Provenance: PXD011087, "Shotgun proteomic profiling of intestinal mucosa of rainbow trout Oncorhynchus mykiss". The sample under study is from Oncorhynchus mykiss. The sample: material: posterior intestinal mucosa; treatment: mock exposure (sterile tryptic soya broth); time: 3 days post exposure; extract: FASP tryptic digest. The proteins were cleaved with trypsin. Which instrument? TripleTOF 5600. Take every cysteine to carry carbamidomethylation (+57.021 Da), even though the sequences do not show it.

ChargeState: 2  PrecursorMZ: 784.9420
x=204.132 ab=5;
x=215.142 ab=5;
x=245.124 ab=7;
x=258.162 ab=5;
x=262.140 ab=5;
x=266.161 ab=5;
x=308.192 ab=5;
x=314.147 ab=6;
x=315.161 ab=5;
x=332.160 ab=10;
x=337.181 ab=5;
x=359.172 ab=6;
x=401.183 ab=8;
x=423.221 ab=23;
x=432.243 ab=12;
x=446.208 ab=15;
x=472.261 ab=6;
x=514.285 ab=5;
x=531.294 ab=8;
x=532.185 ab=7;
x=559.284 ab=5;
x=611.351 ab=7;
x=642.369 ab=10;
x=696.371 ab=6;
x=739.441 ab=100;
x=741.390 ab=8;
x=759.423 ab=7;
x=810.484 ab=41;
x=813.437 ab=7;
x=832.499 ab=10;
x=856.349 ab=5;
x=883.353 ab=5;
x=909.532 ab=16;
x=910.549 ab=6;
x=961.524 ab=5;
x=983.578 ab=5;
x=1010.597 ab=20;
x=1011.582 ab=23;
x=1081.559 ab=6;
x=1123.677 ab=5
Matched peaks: y_2 = 204.132, y_4 = 432.243, y_7 = 739.441, y_8 = 810.484, y_9 = 909.532, y_10 = 1010.597, y_11 = 1123.677, b_3 = 332.160, b_4 = 446.208, b_5 = 559.284, b_3-H2O = 314.147, b_7-H2O = 741.390, a_5 = 531.294, IT internal = 215.142, PFN internal = 359.172, PPID internal = 423.221
Peptide call: SPFNITVAPPIDLGK
Confidence: 99%
Modified residues: none; Formula: C73H117N17O21; Calculated monoisotopic mass: 1567.8610 Da; Bond coverage: 8 of 14; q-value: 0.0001; Precursor neutral mass: 1567.869 Da